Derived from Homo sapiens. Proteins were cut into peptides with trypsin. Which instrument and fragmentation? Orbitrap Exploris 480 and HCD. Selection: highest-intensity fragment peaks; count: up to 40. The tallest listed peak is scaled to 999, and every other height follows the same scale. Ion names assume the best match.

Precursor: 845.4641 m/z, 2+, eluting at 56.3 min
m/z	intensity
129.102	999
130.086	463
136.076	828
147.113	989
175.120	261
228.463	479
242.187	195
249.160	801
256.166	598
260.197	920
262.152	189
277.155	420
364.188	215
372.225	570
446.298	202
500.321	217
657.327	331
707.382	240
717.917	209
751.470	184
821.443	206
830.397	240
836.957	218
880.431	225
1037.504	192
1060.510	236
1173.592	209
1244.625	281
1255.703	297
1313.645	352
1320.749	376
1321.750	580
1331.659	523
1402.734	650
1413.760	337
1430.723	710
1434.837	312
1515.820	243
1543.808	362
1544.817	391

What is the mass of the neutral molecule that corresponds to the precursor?
The calculation (m/z − 1.00728) × 2 returns 1688.914 Da.

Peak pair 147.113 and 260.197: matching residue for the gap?
The step is 113.084; leucine or isoleucine (L/I) has residue mass 113.084 and matches it.

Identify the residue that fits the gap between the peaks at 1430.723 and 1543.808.
The distance between the peaks is 113.085, which fits the residue mass of leucine or isoleucine (L/I), 113.084.

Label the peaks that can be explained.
{"y1-H2O": 129.102, "y1-NH3": 130.086, "Imm-Y": 136.076, "y1": 147.113, "y2-H2O": 242.187, "a2": 249.160, "y2": 260.197, "b2": 277.155, "b3": 364.188, "y4": 446.298, "b12-H2O^2+": 657.327, "y13^2+": 707.382, "parent-NH3^2+": 836.957, "b9": 1060.510, "b10": 1173.592, "b11": 1244.625, "y11": 1255.703, "b12-H2O": 1313.645, "b12": 1331.659, "a13": 1402.734, "y13": 1413.760, "b13": 1430.723, "a14": 1515.820, "b14": 1543.808, "b14 isotope": 1544.817}

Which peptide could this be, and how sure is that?
YLSAPERDQLASVLK
Conf.: 0.99
Not ruled out: n/a

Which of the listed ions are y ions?
y1, y2, y4, y11 and y13.

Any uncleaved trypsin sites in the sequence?
Missed cleavage count: 1; located after R7.

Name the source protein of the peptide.
Homeobox protein Nkx-2.5 (NKX2-5, P52952), residues 162 to 176.